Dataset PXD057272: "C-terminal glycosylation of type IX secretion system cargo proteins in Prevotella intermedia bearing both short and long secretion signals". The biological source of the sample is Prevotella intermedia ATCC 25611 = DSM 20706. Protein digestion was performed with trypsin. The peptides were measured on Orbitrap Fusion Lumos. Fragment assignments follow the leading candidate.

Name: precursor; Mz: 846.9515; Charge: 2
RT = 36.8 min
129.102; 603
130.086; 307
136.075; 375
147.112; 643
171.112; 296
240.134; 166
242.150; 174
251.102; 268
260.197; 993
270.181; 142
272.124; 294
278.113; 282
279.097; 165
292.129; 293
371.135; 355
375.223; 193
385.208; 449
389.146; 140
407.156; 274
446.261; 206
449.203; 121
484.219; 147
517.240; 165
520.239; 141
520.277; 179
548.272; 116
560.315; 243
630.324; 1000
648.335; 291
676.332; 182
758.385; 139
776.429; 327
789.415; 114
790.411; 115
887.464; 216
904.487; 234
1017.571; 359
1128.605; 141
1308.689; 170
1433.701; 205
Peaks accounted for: 129.102 (y1-H2O); 130.086 (y1-NH3); 136.075 (Y immonium); 147.112 (y1); 171.112 (b2); 242.150 (internal QL); 251.102 (internal DY-CO); 260.197 (y2); 270.181 (b3); 272.124 (internal GVD); 279.097 (internal DY); 292.129 (internal YQ); 375.223 (y3); 385.208 (b4); 389.146 (internal W[Oxidation]AD); 407.156 (internal DYQ); 446.261 (y4); 517.240 (internal KW[Oxidation]AD); 520.239 (internal DYQL); 520.277 (a5); 548.272 (b5); 630.324 (y5-H2O); 648.335 (y5); 676.332 (b6); 776.429 (y6); 789.415 (b7); 790.411 (y13++); 887.464 (y7-NH3); 904.487 (y7); 1017.571 (y8); 1128.605 (y9-NH3); 1308.689 (y10); 1433.701 (b12)
Call: LGVDYQLQKW[Oxidation]ADIK
Confidence: highly likely, 90%
Runners-up: nothing close
Molecular formula: C78H121N19O23
Precursor error: +0.1 ppm
Explained intensity: 87%
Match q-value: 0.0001
Residues the ladder does not order: none